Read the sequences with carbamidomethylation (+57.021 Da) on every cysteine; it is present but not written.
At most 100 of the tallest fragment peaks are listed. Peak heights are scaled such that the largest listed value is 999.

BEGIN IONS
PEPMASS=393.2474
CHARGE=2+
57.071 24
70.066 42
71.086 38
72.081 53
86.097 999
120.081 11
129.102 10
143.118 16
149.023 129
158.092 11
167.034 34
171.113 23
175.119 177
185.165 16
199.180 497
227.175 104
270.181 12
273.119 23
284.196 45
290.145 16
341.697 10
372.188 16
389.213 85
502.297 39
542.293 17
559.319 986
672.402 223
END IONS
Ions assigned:
72.081	imm V
86.097	imm L/I
143.118	internal LG-CO
158.092	y1-NH3+
171.113	internal LG
175.119	y1+
199.180	a2+
227.175	b2+
270.181	internal GLV
273.119	y2-NH3+
284.196	b3+
290.145	y2+
372.188	y3-NH3+
389.213	y3+
502.297	y4+
542.293	y5-NH3+
559.319	y5+
672.402	y6+
Leading candidate: LLGLVDR, probability 0.99
Modifications: none
Formula: C35H64N10O10
Error: -0.6 ppm
Backbone bonds with an ion: 6 of 6
From protein: Diaminopimelate decarboxylase (lysA, P19572)
Protein's organism: Pseudomonas aeruginosa
Order taken from the database: none

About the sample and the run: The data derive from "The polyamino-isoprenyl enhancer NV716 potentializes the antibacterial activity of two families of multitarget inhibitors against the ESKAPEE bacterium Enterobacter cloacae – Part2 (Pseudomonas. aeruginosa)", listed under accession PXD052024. Material from Pseudomonas aeruginosa BWHPSA046 was analysed. Target proteins of the cyclophostin/cyclipostin analog inhibitor probe CyC32yne were captured from a total lysate of Pseudomonas aeruginosa PAO1 by click-chemistry activity-based protein profiling. Probe-treated lysate was compared with a DMSO control lysate by label-free proteomics. Sample details: strain: PAO1; material: total cell lysate; extract: streptavidin enrichment of desthiobiotin-clicked proteins. Proteins were subjected to digestion with trypsin. The experiment used Q Exactive Plus as its mass spectrometer. Fragment peaks have been charge-reduced to 1+ wherever their charge could be determined.